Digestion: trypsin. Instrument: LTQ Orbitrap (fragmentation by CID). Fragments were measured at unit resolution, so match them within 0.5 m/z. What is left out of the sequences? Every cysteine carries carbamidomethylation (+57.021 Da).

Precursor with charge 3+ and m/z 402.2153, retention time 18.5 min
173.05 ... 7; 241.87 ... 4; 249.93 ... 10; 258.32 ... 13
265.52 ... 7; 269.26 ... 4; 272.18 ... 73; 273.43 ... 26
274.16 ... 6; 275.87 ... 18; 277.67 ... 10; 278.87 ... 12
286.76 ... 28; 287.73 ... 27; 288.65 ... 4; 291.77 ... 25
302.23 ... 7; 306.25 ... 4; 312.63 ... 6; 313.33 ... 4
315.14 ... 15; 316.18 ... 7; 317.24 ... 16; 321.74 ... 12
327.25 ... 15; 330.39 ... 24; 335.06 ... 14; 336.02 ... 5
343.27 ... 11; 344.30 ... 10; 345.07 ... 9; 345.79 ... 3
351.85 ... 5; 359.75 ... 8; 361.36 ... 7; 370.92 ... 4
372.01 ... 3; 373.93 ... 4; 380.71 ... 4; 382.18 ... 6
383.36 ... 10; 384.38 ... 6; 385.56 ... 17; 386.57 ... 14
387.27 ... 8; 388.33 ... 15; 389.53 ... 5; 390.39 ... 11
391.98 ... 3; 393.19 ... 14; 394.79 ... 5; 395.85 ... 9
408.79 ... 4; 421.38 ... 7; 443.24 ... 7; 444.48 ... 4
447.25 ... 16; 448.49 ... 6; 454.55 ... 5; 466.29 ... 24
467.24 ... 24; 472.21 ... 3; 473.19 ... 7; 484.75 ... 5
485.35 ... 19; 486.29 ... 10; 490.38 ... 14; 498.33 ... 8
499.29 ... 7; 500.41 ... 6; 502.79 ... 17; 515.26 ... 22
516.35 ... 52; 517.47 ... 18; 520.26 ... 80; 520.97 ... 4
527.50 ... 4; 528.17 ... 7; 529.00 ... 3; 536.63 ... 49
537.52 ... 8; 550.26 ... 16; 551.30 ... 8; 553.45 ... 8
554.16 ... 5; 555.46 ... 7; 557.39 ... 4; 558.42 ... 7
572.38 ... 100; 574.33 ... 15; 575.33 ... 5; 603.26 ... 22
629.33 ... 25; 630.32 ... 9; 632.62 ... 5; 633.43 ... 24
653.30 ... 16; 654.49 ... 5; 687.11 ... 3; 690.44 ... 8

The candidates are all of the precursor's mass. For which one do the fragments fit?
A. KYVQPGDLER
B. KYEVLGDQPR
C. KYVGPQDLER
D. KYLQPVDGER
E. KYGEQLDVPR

B
Ion matches (b and y): 4 for A, 15 for B, 6 for C, 7 for D and 7 for E.

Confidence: 0.98
Peak assignments: 272.18 = y(2) | 274.16 = b(2)-H2O | 286.76 = y(5)^2 | 317.24 = b(5)^2 | 343.27 = y(6)^2 | 393.19 = a(3) or y(7)^2 | 515.26 = y(4) | 520.26 = b(4) | 572.38 = y(5) | 633.43 = b(5) | 690.44 = b(6)